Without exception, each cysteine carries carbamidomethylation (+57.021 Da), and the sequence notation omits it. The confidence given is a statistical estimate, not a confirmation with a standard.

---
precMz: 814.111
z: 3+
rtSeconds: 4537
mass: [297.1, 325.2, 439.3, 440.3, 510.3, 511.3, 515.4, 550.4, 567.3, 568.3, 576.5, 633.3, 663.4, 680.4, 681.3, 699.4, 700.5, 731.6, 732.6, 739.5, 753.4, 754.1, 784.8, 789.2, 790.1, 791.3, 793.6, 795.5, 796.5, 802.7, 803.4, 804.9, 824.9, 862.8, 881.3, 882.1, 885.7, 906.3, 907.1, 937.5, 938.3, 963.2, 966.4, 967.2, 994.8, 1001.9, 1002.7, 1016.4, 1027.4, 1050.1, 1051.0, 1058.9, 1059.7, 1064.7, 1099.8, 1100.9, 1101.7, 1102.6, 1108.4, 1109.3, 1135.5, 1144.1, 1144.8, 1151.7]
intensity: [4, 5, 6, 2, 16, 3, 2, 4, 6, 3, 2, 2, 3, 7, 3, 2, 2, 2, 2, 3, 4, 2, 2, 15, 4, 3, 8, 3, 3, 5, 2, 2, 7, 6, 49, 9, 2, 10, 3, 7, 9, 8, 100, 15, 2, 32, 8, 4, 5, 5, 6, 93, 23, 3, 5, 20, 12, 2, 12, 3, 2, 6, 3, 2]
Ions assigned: 325.2 (b4), 439.3 (b5), 440.3 (b5 13C), 510.3 (b6), 511.3 (b6 13C), 567.3 (b7), 568.3 (b7 13C), 663.4 (b8-NH3), 753.4 (y13++), 789.2 (y14++ or b17-H2O++), 793.6 (b9), 881.3 (y16++), 937.5 (y17++), 966.4 (y18++), 1001.9 (y19++), 1058.9 (y20++), 1064.7 (y9), 1108.4 (y21++), 1151.7 (y10)
Proposed sequence: (+26)-AGAVNAGLLAAQILSAFDEDLARK
Estimated confidence: good
Modifications: an acetaldehyde adduct on the N-terminus | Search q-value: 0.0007 | Observed mass: 2439.311 Da | Order taken from the database: A1-A3, Q12-L14, A16-K24

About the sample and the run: The sample was taken from Bacillus subtilis subsp. subtilis str. 168. Sample conditions: strain: 168 trp+; material: cells (intracellular proteins); extract: Lys-C digest; method: LTQ Orbitrap Elite, CID. Fragmented by CID. Fragments were measured at unit resolution, so match them within 0.5 m/z.